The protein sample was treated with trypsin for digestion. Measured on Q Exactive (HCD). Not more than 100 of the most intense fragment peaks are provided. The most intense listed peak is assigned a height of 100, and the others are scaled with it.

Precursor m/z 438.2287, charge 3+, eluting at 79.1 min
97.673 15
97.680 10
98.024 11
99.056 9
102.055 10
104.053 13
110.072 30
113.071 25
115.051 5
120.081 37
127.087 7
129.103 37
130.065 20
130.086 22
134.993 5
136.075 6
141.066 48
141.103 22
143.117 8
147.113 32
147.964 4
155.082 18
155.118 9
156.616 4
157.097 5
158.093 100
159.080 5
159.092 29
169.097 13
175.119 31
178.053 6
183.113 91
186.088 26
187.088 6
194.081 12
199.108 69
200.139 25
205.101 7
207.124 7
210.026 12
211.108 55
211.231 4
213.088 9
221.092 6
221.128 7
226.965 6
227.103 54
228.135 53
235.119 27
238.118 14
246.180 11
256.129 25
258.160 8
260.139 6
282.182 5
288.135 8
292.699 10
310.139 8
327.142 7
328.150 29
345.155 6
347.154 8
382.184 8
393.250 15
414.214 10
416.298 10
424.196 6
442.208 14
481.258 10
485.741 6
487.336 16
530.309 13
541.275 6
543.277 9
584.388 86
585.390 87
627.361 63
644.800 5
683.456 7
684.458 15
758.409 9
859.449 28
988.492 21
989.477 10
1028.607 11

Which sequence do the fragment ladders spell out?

Precursor m/z 438.2287 at 3+ works out to 1311.664 Da neutral mass.

The y ladder begins at 19.018 (water plus a proton) and is read from the C-terminus:
y1 147.113: +128.095 = K
y2 246.180: +99.067 = V
y3 393.250: +147.070 = F
y4 530.309: +137.059 = H
y5 627.361: +97.052 = P
y6 758.409: +131.048 = M
y7 859.449: +101.040 = T
y8 988.492: +129.043 = E
Difference between MH+ and the last y ion: 324.18 = a gap, not read here

That gives [gap 324.18]ETMPHFVK; these steps do not settle the rest.

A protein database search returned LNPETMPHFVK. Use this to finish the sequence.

Gap 324.18 -> LNP (324.180)
The peptide's calculated mass is 1311.665 Da.

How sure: 0.99
Peaks accounted for: Imm-E (102.055); Imm-M (104.053); Imm-H (110.072); Imm-F (120.081); y1-18 (129.103); y1-17 (130.086); y1 (147.113); a2 (200.139); b2-17 (211.108); b2 (228.135); y2 (246.180); PET-18 internal (310.139); PET internal (328.150); y3 (393.250); PHFV internal (481.258); y8-18^2 (485.741); y4 (530.309); y9^2 (543.277); y5 (627.361); y6 (758.409); y7 (859.449); y8 (988.492)
Likely interfering peptide: NAPGTWVPALKR [z=3] - y1 (175.119); b2 (186.088); y3 (416.298); y4 (487.336); y5 (584.388); y6 (683.456)